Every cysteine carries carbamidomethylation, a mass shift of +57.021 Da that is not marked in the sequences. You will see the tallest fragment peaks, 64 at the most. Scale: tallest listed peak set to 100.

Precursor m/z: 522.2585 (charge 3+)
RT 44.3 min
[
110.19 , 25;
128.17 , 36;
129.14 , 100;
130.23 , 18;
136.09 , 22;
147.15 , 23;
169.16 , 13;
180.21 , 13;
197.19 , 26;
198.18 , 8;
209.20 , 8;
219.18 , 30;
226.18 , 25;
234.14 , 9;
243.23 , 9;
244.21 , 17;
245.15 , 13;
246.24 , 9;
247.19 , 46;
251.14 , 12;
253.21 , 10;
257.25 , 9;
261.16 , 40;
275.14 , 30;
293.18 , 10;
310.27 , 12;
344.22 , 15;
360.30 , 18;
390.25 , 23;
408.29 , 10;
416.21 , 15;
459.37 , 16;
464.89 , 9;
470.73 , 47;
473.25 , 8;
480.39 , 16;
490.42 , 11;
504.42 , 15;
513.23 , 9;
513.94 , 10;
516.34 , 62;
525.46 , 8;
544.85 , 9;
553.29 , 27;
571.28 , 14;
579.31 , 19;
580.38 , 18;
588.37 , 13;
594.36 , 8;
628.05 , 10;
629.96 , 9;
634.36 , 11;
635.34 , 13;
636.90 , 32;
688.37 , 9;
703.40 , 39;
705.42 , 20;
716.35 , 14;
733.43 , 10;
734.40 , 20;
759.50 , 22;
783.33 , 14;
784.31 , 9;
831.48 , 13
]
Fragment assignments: 147.15 is y1, 261.16 is y2, 360.30 is y3, 459.37 is y4, 588.37 is y5, 703.40 is y6, 831.48 is y7, 416.21 is y7^2, 579.31 is y9^2, 636.90 is y10^2, 705.42 is y11^2, 470.73 is y11^3, 293.18 is b2, 408.29 is b3, 571.28 is b4, 734.40 is b5, 129.14 is y1-18, 243.23 is y2-18, 244.21 is y2-17, 390.25 is b3-18, 553.29 is b4-18, 716.35 is b5-18, 480.39 is b7-18^2, 128.17 is a1, 516.34 is precursor-18^3, 110.19 is H immonium, 136.09 is Y immonium
Proposed peptide: (ac)-LHDYYKDEVVNK
Match probability: 85%
Alternative assignments: -
PTMs: acetylation on the N-terminus
Elemental formula: C71H105N17O23
Theoretical neutral mass: 1563.7569 Da
Mass error: -2.1 ppm
Share of listed intensity explained: 58%
Backbone bonds with an ion: 11 of 11

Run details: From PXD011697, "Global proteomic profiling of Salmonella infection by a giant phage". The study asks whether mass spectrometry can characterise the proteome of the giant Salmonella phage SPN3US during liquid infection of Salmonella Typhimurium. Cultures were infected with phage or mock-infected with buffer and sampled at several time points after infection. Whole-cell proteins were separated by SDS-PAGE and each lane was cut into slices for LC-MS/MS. Conditions of this sample: organism: Salmonella enterica serovar Typhimurium; material: cells; medium: M9CA medium with glucose. The enzyme used for digestion was trypsin. Tandem mass spectra were obtained on Orbitrap Fusion Lumos. The fragment scans are low resolution (about ±0.5 m/z).